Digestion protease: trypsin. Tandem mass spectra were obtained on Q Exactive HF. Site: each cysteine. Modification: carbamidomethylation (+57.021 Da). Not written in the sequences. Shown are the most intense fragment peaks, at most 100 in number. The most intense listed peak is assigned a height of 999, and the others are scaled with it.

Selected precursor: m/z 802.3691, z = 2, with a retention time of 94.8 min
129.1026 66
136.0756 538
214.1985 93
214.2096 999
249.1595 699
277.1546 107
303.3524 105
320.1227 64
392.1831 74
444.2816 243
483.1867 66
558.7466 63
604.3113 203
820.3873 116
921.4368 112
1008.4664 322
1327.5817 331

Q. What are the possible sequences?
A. YIDGFSTTDCPLSK
Confidence: 0.99

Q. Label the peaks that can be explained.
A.
129.1026  y1-H2O
136.0756  imm. Y
249.1595  a2
277.1546  b2
320.1227  int. DGF
392.1831  b3
444.2816  y4
604.3113  y5
820.3873  y7
921.4368  y8
1008.4664  y9
1327.5817  y12

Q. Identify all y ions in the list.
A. y4, y5, y7, y8, y9 and y12.

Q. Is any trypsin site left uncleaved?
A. No missed cleavages.

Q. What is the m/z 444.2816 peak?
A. m/z 444.2816 is due to y4, that is, the last 4 residues (PLSK), charge 1+.